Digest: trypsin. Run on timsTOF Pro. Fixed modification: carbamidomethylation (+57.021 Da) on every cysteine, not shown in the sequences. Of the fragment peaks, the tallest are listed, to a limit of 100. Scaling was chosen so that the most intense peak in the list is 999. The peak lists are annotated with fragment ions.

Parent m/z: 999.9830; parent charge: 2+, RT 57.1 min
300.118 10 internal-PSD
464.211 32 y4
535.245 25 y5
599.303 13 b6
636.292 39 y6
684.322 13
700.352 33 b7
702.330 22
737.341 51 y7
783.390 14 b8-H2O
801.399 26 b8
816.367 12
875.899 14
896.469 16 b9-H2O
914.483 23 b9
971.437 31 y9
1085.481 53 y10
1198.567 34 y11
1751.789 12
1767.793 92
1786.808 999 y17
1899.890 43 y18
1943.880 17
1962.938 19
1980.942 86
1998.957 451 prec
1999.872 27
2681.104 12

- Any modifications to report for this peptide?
  No, none to report.

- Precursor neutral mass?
  The calculation (m/z − 1.00728) × 2 returns 1997.951 Da.

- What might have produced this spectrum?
  VLPSDSTTLNSFTTASSDR 99%

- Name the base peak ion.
  m/z 1786.808 is labelled y17, which refers to the last 17 residues (PSDSTTLNSFTTASSDR), charge 1+.

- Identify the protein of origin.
  Inter-alpha-trypsin inhibitor heavy chain H2 (LOC106609267, A0A1S3SG78, Salmo salar), residues 524 to 542.

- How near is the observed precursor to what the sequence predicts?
  The theoretical value, m/z 999.9844, yields a relative error of -1.4 ppm.

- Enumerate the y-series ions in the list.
  y4, y5, y6, y7, y9, y10, y11, y17 and y18.